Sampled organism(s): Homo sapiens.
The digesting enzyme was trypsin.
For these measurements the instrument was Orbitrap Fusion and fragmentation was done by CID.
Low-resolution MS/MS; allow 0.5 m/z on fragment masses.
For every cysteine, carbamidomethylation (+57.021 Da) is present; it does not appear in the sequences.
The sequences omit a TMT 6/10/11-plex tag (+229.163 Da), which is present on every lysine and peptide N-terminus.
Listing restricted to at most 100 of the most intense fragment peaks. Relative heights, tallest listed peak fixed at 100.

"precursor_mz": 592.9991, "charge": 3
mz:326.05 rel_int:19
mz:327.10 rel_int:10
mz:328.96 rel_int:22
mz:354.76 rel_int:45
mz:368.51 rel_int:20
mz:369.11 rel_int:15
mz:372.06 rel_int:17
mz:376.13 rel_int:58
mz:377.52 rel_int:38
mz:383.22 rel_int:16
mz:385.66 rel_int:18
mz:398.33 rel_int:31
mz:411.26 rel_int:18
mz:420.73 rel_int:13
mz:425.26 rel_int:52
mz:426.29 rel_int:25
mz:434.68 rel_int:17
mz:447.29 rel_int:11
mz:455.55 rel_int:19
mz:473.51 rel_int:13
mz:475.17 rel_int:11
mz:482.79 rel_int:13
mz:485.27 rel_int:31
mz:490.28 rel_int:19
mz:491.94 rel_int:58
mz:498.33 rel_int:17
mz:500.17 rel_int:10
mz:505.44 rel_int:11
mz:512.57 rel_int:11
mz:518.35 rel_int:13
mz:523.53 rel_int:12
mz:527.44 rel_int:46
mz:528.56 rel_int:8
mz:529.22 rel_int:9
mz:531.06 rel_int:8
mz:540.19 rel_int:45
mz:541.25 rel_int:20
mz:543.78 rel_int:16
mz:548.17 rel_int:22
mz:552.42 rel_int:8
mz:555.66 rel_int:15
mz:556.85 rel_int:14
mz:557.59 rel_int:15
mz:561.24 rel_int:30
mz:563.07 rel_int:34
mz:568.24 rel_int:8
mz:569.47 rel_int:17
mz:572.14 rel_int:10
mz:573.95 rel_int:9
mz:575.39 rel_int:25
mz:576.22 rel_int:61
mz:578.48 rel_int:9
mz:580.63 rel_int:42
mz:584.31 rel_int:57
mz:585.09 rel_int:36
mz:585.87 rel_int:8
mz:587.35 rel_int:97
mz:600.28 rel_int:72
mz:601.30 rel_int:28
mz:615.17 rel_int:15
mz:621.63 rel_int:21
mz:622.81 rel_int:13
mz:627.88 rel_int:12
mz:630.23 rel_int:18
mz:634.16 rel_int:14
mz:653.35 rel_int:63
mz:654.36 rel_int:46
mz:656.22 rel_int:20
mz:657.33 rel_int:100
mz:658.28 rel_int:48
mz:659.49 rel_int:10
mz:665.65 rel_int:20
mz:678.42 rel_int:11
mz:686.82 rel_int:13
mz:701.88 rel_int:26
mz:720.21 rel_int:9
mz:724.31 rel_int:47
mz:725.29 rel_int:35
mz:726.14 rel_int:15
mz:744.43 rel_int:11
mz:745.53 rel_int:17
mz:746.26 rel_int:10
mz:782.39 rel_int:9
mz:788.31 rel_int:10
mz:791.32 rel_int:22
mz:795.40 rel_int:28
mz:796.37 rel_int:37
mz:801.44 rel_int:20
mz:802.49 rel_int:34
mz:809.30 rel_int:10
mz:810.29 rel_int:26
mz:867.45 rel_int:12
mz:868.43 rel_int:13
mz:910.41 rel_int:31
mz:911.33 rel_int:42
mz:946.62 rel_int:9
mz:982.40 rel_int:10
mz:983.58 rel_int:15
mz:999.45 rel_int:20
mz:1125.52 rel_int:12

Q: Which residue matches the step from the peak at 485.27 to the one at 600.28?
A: Measured gap 115.01 versus residue mass 115.03: a match to aspartate (D).

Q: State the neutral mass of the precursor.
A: 1775.975 Da [(m/z − 1.00728) × 3].

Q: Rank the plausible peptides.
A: AALDGPLDAALDHLR - near certain

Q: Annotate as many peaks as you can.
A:
y7^2: 398.33
y3: 425.26
b3: 485.27
b8^2: 491.94
b9^2: 527.44
y4: 540.19
y4 M+1: 541.25
b10^2: 563.07
b4: 600.28
b4 M+1: 601.30
y5: 653.35
b5: 657.33
b5 M+1: 658.28
y6: 724.31
b13^2: 745.53
y7: 795.40
b7: 867.45
y8: 910.41
b8: 982.40

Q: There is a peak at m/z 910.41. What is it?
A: m/z 910.41 is assigned as y8, that is, the last 8 residues (DAALDHLR), charge 1+.